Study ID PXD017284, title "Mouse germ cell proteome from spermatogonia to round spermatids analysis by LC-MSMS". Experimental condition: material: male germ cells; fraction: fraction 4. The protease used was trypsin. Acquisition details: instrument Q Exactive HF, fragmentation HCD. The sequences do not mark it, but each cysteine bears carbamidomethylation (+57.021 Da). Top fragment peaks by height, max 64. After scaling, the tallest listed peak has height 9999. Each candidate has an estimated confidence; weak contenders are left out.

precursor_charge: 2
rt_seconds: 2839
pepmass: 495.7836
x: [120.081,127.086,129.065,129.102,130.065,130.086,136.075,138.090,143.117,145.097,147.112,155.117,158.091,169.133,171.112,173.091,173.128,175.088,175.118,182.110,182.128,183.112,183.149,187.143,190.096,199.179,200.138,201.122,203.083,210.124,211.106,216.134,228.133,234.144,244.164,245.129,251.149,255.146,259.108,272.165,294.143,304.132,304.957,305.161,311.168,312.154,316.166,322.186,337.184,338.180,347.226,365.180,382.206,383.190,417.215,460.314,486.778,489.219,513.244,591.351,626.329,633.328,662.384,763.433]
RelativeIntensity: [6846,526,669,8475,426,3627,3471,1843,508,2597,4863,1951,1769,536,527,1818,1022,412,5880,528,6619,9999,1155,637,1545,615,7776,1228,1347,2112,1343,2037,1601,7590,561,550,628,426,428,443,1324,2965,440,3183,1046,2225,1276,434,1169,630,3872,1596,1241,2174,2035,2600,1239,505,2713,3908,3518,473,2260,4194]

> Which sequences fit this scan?
QVTAMLLSK (99%)

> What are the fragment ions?
y1-H2O+: 129.10
y1-NH3+: 130.09
int TA-CO: 145.10
y1+: 147.11
int TA: 173.09
int VT-CO: 173.13
int AM-CO: 175.09
int VT-H2O: 183.11
a2+: 200.14
int VT: 201.12
int AM: 203.08
b2-H2O+: 210.12
b2-NH3+: 211.11
y2-H2O+: 216.13
b2+: 228.13
y2+: 234.14
int ML: 245.13
int TAM: 304.13
b3-H2O+: 311.17
b3-NH3+: 312.15
int AML: 316.17
y3+: 347.23
b4-H2O+: 382.21
b4-NH3+: 383.19
int TAML: 417.22
y4+: 460.31
prec-H2O++: 486.78
b5-H2O+: 513.24
y5+: 591.35
b6-H2O+: 626.33
y6+: 662.38
y7+: 763.43

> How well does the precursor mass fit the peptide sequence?
Error in ppm: -5.4 (calculated m/z 495.7863).

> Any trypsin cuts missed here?
No missed cleavages.

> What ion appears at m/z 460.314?
The ion y4+ accounts for m/z 460.314: the last 4 residues (LLSK), charge 1+.

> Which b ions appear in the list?
b2.